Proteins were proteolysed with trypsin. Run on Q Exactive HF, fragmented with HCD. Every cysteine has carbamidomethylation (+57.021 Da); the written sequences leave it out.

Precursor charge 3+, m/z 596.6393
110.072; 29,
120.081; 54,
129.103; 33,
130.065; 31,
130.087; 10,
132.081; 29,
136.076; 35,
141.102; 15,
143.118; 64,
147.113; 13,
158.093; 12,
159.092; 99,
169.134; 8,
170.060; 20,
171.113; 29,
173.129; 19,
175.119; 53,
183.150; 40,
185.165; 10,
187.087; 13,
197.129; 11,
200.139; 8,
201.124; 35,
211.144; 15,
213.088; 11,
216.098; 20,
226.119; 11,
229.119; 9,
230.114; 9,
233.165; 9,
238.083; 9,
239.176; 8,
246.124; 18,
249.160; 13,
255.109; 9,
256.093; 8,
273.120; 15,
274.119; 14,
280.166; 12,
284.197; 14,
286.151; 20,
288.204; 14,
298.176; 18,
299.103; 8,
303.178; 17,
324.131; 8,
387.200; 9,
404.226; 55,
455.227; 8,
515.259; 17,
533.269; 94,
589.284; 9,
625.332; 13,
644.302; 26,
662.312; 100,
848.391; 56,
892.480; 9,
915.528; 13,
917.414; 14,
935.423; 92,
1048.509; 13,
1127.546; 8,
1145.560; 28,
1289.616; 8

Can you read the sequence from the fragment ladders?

The precursor appears at m/z 596.6393 with charge 3+; its neutral mass is 1786.896 Da.

The y-ion series, read from the C-terminus, with a start of 19.018 (water plus a proton):
y1 175.119: +156.101 = R
y2 303.178: +128.059 = Q
y3 404.226: +101.048 = T
y4 533.269: +129.043 = E
y5 662.312: +129.043 = E
y6 848.391: +186.079 = W
y7 935.423: +87.032 = S
y8 1048.509: +113.086 = L/I
y9 1145.560: +97.051 = P
y11 1289.616: +144.056 = a gap (could be G + S, in either order)
Last y ion to MH+: 498.29 = an unresolved gap

Start at 1.007 (a proton) and follow the b series from the N-terminus:
b2 171.113: +170.106 = a gap (could be A + V, or G + L/I, in either order)
b3 284.197: +113.084 = L/I

The complement of y 1289.616 lies 215.10 from b 284.197: a gap (could be N + T, or Q + S, in either order)

The steps fix [170.106]L[215.10][144.056]PLSWEETQR, where a mass stands for residues that they leave open. Any L could be I.

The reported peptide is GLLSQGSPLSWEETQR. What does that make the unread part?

GL weighs 170.106, for the gap of 170.106.
SQ weighs 215.091, for the gap of 215.10.
GS weighs 144.053, for the gap of 144.056.
Whole peptide: calculated 1786.885 Da, measured 1786.896.

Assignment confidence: 99%
Assignments:
a2: 143.118
y1-NH3: 158.093
W immonium: 159.092
b2: 171.113
int(LS-CO): 173.129
y1: 175.119
int(PL-CO): 183.150
int(LS): 201.124
int(PL): 211.144
int(SQ): 216.098
int(TQ): 230.114
int(SW-CO): 246.124
int(SQG-H2O): 255.109
int(SQG): 273.120
int(SW): 274.119
int(SPL-H2O): 280.166
b3: 284.197
y2-NH3: 286.151
int(SPL): 298.176
y2: 303.178
y3-NH3: 387.200
y3: 404.226
y4-H2O: 515.259
y4: 533.269
b7-H2O: 625.332
y5-H2O: 644.302
y5: 662.312
y6: 848.391
y7-H2O: 917.414
y7: 935.423
y8: 1048.509
y9-H2O: 1127.546
y9: 1145.560
y11: 1289.616